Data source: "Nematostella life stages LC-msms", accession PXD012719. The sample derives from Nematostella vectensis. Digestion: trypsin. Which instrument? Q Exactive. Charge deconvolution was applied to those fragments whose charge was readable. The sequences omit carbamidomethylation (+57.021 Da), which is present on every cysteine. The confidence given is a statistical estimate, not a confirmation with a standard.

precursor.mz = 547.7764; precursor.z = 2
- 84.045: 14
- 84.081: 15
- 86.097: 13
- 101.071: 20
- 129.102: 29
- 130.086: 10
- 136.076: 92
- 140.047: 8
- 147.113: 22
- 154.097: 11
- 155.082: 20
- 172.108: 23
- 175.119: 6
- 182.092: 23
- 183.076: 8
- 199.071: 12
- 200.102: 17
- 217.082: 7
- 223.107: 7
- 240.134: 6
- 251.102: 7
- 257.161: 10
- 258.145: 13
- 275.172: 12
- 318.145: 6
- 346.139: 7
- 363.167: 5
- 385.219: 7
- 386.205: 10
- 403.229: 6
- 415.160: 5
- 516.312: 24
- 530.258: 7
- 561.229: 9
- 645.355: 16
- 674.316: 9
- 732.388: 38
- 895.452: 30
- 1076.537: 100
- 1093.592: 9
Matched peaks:
84.05,Imm-E-H2O
84.08,Imm-K-NH3
86.10,Imm-L/I
101.07,a1
129.10,y1-H2O
130.09,y1-NH3
136.08,Imm-Y
147.11,y1
172.11,a2
182.09,b2-H2O
183.08,b2-NH3
199.07,int SE-H2O
200.10,b2
217.08,int SE
223.11,int YS-CO
251.10,int YS
257.16,y2-H2O
258.15,y2-NH3
275.17,y2
346.14,b3-NH3
363.17,b3
385.22,y3-H2O
386.21,y3-NH3
403.23,y3
516.31,y4
561.23,b5-H2O
645.36,y5
674.32,b6-H2O
732.39,y6
895.45,y7
Peptide call: QAYSELQQK (confidence 99%)
Modifications: none
Precursor error: -2.0 ppm
Share of listed intensity explained: 74%
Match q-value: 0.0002
Protein: Stress-70 protein, mitochondrial (NEMVEDRAFT_v1g86017, A7RLN7)
Position in protein: 594-602
Protein's organism: Nematostella vectensis
Neutral mass: 1093.538 Da
Order not fixed by the main ion series: Q1-A2